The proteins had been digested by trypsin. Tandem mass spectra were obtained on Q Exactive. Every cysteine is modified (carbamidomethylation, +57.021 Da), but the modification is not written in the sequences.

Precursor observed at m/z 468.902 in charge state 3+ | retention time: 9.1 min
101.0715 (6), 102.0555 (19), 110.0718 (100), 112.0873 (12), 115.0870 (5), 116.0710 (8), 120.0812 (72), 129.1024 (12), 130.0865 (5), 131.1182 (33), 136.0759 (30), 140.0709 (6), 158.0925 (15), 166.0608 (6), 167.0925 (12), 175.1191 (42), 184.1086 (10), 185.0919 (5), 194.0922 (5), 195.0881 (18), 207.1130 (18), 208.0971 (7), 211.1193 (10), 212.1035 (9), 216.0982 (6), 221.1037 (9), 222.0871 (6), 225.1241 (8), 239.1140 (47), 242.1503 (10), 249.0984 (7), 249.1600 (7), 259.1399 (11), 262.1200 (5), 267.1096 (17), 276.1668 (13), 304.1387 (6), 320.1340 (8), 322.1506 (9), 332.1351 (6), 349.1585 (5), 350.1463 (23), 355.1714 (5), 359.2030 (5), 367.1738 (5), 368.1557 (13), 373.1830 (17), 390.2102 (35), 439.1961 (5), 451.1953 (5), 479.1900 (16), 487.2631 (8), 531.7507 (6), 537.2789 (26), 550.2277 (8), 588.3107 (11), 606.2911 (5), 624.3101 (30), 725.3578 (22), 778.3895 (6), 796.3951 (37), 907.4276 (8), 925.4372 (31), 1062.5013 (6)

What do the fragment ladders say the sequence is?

Charge 3+ and m/z 468.902 put the neutral mass of the precursor at 1403.684 Da.

The y ions, taken from the C-terminus, build up from water plus a proton (19.018):
y1 175.1191: +156.1013 = R
y2 276.1668: +101.0477 = T
y3 390.2102: +114.0434 = N
y4 537.2789: +147.0687 = F
y5 624.3101: +87.0312 = S
y6 725.3578: +101.0477 = T
y7 796.3951: +71.0373 = A
y8 925.4372: +129.0421 = E
y9 1062.5013: +137.0641 = H
Spacing between the final y ion and MH+: 342.19 = a gap that may be R + W (this step gives no order)

What the steps support is <342.19>HEATSFNTR; they leave the rest open.

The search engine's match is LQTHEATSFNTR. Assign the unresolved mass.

LQT weighs 342.190, for the gap of 342.19.
Peptide mass: 1403.679 Da (calculated).

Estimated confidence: very high
Peak annotations:
y1: 175.12
y2: 276.17
y3: 390.21
y4: 537.28
y5: 624.31
y6: 725.36
y7: 796.40
y8: 925.44
y9: 1062.50
y9++: 531.75
b2: 242.15
y1-NH3: 158.09
y2-NH3: 259.14
y3-NH3: 373.18
y7-H2O: 778.39
y8-H2O: 907.43
b2-NH3: 225.12
internal-TH-CO: 211.12
internal-NT: 216.10
internal-TH-H2O: 221.10
internal-TH: 239.11
internal-HE-H2O: 249.10
internal-FN: 262.12
internal-HE: 267.11
internal-THE-H2O: 350.15
internal-QTH: 367.17
internal-THE: 368.16
internal-THEA: 439.20
immonium Q: 101.07
immonium E: 102.06
immonium H: 110.07
immonium R-NH3: 112.09
immonium F: 120.08